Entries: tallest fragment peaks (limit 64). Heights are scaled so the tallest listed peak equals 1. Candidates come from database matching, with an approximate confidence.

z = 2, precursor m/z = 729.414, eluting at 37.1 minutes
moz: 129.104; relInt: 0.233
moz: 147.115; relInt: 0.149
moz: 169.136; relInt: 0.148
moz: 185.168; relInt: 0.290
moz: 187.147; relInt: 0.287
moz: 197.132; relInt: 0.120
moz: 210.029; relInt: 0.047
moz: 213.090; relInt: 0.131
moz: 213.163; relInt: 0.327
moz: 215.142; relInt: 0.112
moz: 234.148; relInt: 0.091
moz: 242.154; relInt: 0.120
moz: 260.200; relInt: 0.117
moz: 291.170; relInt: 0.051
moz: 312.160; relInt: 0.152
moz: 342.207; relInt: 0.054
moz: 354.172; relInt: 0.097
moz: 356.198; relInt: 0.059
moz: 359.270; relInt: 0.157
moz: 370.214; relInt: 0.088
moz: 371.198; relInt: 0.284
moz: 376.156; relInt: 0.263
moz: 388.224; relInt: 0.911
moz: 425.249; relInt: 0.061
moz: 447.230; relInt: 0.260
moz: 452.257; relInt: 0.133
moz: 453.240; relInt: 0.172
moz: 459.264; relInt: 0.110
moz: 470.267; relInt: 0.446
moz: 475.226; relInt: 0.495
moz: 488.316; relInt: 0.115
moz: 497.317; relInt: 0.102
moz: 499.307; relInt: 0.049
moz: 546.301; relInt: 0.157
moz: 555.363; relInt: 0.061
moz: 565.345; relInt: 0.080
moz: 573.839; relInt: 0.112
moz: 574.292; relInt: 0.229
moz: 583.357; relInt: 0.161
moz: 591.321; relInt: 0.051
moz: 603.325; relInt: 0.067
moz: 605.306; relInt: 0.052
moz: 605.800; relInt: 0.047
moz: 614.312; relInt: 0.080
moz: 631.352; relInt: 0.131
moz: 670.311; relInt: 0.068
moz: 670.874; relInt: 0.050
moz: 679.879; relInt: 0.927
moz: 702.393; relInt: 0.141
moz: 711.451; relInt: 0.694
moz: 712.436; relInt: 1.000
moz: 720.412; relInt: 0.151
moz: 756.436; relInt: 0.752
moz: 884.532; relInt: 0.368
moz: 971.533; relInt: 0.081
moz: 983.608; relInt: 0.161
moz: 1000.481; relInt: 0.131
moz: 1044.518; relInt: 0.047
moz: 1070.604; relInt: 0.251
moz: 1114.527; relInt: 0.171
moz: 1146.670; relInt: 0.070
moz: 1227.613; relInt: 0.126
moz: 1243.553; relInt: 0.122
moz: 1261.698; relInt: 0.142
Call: VPDYVKPSLAPGSK
Probability correct: 0.99
PTMs: none | Elemental formula: C67H108N16O20 | Backbone bonds with an ion: 11 of 13 | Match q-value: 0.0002 | Measured neutral mass: 1456.813 Da | Residues the ladder does not order: P7-L9
Interpreted peaks: y1-H2O = 129.10; y1 = 147.12; a2 = 169.14; b2 = 197.13; int. PD = 213.09; y2 = 234.15; y3 = 291.17; b3 = 312.16; y4-H2O = 370.21; y4-NH3 = 371.20; int. PDY = 376.16; y4 = 388.22; a4 = 447.23; y5 = 459.26; b4 = 475.23; a5 = 546.30; y11++ = 573.84; b5 = 574.29; int. PDYVK = 603.33; y12++ = 631.35; y13-H2O++ = 670.87; y13++ = 679.88; b6 = 702.39; prec-H2O++ = 720.41; y8 = 756.44; y9 = 884.53; y10 = 983.61; b10 = 1070.60; y11 = 1146.67; y12 = 1261.70

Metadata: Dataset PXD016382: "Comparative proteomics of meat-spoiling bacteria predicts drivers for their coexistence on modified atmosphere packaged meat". Sample conditions: material: bacterial cells; medium: meat simulation medium; time: exponential growth phase. Digestion protease: trypsin. Fragmentation was carried out by HCD, with Q Exactive HF-X as the instrument.